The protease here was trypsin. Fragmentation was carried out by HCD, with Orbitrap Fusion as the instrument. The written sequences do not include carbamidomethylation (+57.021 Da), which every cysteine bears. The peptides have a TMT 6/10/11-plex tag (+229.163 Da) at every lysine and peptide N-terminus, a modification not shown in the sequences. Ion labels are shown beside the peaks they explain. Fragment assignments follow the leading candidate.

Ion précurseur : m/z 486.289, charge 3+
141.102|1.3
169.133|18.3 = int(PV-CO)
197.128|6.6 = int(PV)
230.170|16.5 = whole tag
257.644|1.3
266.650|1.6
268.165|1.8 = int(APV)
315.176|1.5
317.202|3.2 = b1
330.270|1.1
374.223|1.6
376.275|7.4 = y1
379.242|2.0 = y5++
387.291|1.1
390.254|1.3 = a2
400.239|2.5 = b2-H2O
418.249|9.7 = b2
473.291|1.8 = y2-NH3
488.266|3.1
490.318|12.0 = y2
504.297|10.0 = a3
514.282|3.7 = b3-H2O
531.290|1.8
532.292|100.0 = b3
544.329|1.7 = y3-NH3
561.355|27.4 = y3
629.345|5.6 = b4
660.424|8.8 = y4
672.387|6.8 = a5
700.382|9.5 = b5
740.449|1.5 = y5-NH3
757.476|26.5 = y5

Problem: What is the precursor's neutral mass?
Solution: First m/z − 1.00728, then × 3: 1455.845 Da.

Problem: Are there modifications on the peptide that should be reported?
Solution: No, none to report.

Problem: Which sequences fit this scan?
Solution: STNPAPVANK
Conf.: near certain, 99%

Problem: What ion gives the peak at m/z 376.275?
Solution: m/z 376.275 = y1; the last residue (K), charge 1+.